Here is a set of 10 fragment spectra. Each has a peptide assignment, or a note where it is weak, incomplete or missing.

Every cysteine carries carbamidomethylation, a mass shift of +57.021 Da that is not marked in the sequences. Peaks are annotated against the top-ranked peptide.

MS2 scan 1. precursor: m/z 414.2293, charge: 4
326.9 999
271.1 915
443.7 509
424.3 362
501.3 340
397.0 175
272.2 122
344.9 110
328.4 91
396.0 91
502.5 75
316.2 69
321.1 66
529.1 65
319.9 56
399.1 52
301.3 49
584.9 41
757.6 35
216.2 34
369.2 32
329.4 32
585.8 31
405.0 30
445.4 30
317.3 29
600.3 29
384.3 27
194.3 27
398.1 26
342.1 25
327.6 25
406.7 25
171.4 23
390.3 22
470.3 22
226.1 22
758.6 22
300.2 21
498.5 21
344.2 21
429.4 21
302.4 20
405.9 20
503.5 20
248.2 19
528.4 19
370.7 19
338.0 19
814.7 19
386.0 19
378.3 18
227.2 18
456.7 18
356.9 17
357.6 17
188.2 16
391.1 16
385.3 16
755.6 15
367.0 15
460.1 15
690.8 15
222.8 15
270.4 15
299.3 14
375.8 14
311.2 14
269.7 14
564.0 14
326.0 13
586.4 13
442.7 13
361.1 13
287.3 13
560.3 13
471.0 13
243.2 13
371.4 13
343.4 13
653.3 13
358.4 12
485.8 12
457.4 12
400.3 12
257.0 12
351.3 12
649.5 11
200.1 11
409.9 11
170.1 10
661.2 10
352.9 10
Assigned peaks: no ion series assigned
Potential peptides: none found

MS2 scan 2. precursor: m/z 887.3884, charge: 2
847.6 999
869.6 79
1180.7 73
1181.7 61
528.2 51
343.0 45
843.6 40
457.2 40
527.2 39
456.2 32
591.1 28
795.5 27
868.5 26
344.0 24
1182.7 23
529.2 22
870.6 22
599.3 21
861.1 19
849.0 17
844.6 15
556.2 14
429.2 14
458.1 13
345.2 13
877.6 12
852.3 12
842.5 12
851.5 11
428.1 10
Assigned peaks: no ion series assigned
Potential peptides: not identified

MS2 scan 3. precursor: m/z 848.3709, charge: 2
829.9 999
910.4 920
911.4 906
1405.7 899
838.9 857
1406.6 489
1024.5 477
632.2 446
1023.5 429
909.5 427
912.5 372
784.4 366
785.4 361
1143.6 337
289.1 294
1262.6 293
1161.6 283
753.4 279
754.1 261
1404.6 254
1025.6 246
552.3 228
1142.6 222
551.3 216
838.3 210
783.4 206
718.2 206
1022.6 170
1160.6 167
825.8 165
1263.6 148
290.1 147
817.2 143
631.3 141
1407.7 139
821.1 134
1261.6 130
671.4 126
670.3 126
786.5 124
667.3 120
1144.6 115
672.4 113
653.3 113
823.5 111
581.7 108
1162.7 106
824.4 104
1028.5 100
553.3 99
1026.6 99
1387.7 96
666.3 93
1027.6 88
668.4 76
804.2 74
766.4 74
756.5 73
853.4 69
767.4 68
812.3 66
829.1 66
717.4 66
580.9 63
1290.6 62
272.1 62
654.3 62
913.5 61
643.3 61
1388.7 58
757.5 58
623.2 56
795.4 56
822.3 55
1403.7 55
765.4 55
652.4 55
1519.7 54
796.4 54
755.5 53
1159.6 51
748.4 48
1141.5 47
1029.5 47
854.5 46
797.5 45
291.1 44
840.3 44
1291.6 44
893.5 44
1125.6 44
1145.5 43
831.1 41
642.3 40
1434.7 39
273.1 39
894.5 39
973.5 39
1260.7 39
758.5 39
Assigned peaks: no ion series assigned
Potential peptides: none found

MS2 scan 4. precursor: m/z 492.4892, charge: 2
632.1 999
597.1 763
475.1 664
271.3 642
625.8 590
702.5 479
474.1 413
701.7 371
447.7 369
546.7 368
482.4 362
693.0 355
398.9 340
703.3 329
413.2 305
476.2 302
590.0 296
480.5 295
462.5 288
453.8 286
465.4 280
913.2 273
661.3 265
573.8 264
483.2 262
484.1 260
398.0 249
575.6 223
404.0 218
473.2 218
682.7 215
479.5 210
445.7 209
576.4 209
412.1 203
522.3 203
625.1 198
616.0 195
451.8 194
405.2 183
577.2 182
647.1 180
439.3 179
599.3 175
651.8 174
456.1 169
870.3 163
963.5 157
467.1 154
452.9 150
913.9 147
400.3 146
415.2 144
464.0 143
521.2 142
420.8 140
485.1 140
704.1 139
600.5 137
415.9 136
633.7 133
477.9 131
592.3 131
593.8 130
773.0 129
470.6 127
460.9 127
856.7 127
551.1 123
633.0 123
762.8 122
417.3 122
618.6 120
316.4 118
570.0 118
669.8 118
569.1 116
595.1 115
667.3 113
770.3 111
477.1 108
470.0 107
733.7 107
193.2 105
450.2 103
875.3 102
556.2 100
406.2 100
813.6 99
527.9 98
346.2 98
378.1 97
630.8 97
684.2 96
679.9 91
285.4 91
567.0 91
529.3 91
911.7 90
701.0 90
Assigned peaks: no ion series assigned
Potential peptides: no reliable match

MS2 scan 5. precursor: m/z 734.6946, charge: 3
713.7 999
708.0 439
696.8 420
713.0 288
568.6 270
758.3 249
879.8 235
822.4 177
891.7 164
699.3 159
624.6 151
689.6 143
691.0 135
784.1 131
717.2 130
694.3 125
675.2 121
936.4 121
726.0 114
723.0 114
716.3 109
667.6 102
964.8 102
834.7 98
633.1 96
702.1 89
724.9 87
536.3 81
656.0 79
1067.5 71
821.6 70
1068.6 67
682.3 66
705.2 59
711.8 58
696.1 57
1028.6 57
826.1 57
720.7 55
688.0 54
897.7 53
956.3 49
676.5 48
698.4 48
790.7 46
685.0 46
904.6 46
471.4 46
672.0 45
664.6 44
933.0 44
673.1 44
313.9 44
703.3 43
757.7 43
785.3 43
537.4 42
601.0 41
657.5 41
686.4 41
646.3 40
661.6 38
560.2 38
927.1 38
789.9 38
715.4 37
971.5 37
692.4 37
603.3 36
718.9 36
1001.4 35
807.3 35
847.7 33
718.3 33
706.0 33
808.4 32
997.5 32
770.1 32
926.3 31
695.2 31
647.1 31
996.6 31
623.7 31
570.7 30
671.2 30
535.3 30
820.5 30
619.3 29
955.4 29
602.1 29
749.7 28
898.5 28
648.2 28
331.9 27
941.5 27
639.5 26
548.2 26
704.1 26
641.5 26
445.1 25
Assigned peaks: 696.8 (y17³⁺ or b12-H2O²⁺) | 568.6 (y9²⁺ or b10-H2O²⁺) | 758.3 (y12²⁺) | 879.8 (y14²⁺) | 822.4 (y13²⁺) | 624.6 (y15³⁺ or y10-NH3²⁺) | 689.6 (y11²⁺) | 936.4 (y15²⁺) | 667.6 (y16³⁺) | 964.8 (b16²⁺) | 834.7 (b14²⁺) | 633.1 (y10²⁺) | 1067.5 (b9) | 560.2 (b5) | 535.3 (y4) | 445.1 (b4)
Potential peptides:
- DSELDKHLESRVEEIM(+15.99)QK (confident, 99%)
Protein's organism: Mus musculus

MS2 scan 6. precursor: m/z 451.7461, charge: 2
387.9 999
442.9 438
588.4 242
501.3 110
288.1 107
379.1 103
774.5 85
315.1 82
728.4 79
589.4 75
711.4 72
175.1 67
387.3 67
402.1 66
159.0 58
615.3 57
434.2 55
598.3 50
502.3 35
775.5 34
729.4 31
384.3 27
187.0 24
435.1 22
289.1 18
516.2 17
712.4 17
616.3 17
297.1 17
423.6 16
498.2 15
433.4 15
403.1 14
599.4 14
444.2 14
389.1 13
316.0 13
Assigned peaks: 387.9 (y6²⁺) | 442.9 (p-H2O²⁺) | 588.4 (y5) | 501.3 (y4) | 288.1 (y2) | 774.5 (y6) | 315.1 (b3) | 728.4 (b7) | 589.4 (y5+i) | 711.4 (b7-NH3) | 175.1 (y1) | 387.3 (y3) | 402.1 (b4) | 159.0 (W immonium) | 615.3 (b6) | 598.3 (b6-NH3) | 502.3 (y4+i) | 775.5 (y6+i) | 729.4 (b7+i) | 516.2 (b5) | 712.4 (b7-NH3+i) | 616.3 (b6+i) | 498.2 (b5-H2O) | 403.1 (b4+i) | 599.4 (b6-NH3+i)
Potential peptides:
- GAWSNVLR (confident, 98%)

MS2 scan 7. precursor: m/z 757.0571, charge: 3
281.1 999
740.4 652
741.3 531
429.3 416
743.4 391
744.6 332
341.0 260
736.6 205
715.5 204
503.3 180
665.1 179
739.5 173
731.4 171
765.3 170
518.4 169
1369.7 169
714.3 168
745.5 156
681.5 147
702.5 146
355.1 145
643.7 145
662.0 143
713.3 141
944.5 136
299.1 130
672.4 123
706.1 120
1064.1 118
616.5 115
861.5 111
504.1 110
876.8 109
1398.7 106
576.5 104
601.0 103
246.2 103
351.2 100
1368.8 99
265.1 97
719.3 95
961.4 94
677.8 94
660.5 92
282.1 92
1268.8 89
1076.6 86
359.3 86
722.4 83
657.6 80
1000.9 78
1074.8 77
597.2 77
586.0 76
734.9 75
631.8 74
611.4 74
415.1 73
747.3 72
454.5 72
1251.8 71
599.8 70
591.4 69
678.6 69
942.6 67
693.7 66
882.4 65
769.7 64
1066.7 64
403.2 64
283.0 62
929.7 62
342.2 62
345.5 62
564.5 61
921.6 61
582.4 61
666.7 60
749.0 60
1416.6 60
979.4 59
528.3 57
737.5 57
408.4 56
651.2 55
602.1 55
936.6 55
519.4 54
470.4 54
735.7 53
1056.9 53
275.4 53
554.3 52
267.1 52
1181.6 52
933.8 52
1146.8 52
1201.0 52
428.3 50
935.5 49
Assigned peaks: no ion series assigned
Potential peptides: no confident match

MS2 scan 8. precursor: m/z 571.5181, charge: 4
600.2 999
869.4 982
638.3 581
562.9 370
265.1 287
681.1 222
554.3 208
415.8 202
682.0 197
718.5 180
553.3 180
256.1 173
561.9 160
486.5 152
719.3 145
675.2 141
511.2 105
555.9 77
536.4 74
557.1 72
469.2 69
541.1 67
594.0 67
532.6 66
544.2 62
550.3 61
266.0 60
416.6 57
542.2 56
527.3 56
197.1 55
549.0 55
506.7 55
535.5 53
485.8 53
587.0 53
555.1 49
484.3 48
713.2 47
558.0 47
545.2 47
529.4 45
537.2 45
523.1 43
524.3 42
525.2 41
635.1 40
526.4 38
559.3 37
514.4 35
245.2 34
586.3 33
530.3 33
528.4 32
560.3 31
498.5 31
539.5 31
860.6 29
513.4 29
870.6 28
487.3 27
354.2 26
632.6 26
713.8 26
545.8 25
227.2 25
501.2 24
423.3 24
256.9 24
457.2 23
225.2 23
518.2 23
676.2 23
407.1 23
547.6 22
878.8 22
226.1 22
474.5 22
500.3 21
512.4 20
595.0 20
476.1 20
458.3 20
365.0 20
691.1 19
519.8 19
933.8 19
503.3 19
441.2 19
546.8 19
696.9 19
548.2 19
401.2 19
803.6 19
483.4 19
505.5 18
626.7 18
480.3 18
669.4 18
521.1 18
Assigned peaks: no ion series assigned
Potential peptides: no confident match

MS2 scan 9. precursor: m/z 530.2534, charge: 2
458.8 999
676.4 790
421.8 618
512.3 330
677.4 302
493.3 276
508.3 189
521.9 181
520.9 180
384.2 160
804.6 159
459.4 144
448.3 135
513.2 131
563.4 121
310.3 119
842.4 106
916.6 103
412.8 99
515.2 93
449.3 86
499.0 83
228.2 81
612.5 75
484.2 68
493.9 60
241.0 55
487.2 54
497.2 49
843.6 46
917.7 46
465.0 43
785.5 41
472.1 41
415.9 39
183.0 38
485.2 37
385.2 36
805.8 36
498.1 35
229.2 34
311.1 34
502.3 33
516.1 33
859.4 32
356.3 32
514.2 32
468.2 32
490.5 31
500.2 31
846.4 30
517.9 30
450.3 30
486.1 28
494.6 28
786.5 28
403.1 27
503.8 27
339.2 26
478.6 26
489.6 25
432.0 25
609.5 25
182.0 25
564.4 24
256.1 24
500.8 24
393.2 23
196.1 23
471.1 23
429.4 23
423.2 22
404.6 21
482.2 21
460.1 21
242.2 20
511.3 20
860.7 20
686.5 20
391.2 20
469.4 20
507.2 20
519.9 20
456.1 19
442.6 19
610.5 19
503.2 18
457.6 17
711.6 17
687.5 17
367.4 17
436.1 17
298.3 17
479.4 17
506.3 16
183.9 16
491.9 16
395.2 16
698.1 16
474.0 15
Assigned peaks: no ion series assigned
Potential peptides: no peptide assigned

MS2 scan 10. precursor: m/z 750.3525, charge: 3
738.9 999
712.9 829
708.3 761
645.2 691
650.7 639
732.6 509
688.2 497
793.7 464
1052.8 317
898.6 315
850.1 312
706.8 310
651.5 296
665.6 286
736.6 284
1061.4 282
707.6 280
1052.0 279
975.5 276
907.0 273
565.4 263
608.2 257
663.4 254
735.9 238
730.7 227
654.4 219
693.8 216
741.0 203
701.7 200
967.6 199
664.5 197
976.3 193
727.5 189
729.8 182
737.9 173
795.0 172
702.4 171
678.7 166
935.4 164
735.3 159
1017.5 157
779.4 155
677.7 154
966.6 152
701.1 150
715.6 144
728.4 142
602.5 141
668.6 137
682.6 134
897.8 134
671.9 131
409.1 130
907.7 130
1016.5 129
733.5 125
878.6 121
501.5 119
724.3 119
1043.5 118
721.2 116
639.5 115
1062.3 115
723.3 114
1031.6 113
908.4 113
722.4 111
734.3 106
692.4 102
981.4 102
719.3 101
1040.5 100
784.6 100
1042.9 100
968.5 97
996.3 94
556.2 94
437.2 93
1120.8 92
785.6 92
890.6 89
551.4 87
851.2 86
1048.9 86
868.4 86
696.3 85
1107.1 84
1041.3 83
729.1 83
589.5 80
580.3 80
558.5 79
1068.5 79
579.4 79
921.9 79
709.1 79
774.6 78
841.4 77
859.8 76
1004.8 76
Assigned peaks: no ion series assigned
Potential peptides: unassigned

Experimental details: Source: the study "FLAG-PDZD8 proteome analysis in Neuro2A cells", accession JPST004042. Organism of origin: Mus musculus. The study identifies proteins that bind PDZD8 in mouse Neuro2A cells. The FLAG-PDZD8 complex was immunopurified from cells stably expressing FLAG-PDZD8 or a control vector, separated by SDS-PAGE and analysed by shotgun proteomics; proteins found in the control were subtracted. FLAG immunoprecipitation from whole cell extracts, SDS-PAGE with silver staining, in-gel digestion implied, shotgun LC-MS/MS on an LTQ Orbitrap. The protease here was trypsin. Instrument | LTQ Orbitrap. Expect fragment mass errors of up to 0.5 m/z.